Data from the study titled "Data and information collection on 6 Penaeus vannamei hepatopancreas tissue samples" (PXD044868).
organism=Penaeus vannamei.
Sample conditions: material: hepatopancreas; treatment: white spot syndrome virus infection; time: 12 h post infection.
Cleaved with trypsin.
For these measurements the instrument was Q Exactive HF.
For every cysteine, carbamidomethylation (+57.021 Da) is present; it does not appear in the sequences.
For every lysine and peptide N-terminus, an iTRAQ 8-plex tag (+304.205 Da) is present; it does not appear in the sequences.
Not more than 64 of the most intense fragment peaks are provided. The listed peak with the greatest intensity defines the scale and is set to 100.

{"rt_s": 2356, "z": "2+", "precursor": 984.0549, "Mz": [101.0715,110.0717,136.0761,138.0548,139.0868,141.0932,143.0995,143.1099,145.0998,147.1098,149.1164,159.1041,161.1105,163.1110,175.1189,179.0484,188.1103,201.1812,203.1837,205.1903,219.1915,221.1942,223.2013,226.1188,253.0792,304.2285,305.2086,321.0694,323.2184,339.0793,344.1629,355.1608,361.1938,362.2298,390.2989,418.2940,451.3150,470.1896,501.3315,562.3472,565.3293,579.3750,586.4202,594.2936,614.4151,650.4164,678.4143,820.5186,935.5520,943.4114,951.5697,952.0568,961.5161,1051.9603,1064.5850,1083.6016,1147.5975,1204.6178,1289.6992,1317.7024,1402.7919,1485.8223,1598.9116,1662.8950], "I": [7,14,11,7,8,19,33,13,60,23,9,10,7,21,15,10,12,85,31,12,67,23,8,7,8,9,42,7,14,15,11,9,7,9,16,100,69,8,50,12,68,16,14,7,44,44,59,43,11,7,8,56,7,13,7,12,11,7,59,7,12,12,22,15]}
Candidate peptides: {"LM(+15.99)LPQEDGLAQK": "99%"}
Mods: oxidation on M2; Chemical formula: C72[13C]14H147N21[15N]2O26S; Monoisotopic mass: 1966.1019 Da; Mass error: -3.4 ppm; Explained intensity: 51%; Bond coverage: 10 of 11; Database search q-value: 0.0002; Species: Penaeus vannamei; Neutral mass: 1966.095 Da; Order not shown by the fragments: P4-Q5
Ions assigned:
mz,ion
451.3150,y1
579.3750,y2
650.4164,y3
820.5186,y5
935.5520,y6
1064.5850,y7
1289.6992,y9
1402.7919,y10
418.2940,b1
565.3293,b2
678.4143,b3
1147.5975,b7
1204.6178,b8
1317.7024,b9
562.3472,y2-NH3
1485.8223,y11-CH4SO
501.3315,b2-CH4SO
614.4151,b3-CH4SO
1083.6016,b7-CH4SO
390.2989,a1
952.0568,p-CH4SO^2+
355.1608,internal PQE
470.1896,internal PQED
101.0715,Q immonium